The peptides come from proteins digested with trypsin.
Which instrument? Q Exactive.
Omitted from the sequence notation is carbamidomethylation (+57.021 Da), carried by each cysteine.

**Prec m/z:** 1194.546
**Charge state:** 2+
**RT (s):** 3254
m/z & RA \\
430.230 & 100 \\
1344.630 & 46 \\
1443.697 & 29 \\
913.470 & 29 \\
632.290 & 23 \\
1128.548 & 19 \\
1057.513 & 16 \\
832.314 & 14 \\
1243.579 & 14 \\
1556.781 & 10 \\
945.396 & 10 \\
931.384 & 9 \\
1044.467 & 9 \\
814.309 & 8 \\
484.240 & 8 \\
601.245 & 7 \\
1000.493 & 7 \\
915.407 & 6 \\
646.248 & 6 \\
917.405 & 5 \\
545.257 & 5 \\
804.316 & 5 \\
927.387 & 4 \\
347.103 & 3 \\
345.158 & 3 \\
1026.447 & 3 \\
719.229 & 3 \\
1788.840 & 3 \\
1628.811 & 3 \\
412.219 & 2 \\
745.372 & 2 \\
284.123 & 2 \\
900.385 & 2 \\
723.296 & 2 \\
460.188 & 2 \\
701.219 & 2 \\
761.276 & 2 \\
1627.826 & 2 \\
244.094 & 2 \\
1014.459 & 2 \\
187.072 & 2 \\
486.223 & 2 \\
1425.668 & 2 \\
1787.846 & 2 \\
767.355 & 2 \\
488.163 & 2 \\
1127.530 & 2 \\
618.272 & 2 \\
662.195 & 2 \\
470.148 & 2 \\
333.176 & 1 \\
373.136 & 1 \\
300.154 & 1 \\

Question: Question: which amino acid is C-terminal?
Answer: Lysine (K)

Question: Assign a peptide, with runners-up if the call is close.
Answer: IGEGEDCALVTDAGSPAISDPGEK (high)

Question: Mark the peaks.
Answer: 333.176 [y3], 430.230 [y4], 545.257 [y5], 632.290 [y6], 745.372 [y7], 913.470 [y9], 1000.493 [y10], 1057.513 [y11], 1128.548 [y12], 1243.579 [y13], 1344.630 [y14], 1443.697 [y15], 1556.781 [y16], 1627.826 [y17], 1787.846 [y18], 300.154 [b3], 486.223 [b5], 601.245 [b6], 761.276 [b7], 832.314 [b8], 945.396 [b9], 1044.467 [b10], 412.219 [y4-H2O], 814.309 [b8-H2O], 927.387 [b9-H2O], 1026.447 [b10-H2O], 804.316 [a8], 917.405 [a9], 187.072 [int(GE)], 244.094 [int(GEG)], 284.123 [int(PGE)], 345.158 [int(CAL)], 347.103 [int(DCA)], 373.136 [int(GEGE)], 460.188 [int(DCAL)], 484.240 [int(PAISD)], 1788.840 [y18 iso1]

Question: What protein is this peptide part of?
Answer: Ribosomal RNA small subunit methyltransferase I (rsmI, Q1D6H8), residues 73 to 96.

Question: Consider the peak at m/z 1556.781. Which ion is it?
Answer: m/z 1556.781 is labelled y16, which refers to the last 16 residues (LVTDAGSPAISDPGEK), charge 1+.

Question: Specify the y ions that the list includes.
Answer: y3, y4, y5, y6, y7, y9, y10, y11, y12, y13, y14, y15, y16, y17 and y18.